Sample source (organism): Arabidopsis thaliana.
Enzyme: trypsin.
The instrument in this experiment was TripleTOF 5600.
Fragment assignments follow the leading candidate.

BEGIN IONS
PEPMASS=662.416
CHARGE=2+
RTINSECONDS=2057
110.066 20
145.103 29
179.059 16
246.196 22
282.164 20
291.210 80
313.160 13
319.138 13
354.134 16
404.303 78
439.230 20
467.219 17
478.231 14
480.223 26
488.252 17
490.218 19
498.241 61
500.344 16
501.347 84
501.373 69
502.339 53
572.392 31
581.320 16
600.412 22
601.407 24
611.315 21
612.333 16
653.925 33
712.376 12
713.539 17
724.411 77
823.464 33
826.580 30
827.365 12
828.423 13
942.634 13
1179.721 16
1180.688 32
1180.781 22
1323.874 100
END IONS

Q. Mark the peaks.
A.
b1	282.164
y1	291.210
y2	404.303
b3-H2O	480.223
b3	498.241
y3	501.347
y4	600.412
b4	611.315
b5	724.411
b6	823.464
y6	826.580

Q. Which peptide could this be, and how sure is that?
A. {"[+144.1021]-HTDLIVPLK[+144.1021]": "99%"}

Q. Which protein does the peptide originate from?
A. Isopentenyl-diphosphate delta-isomerase (MDF20.5, Q9FM77), residues 147 to 155; the same sequence is also encoded elsewhere (other genes: 2).

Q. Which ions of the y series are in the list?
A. y1, y2, y3, y4 and y6.

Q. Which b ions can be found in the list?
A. b1, b3, b4, b5 and b6.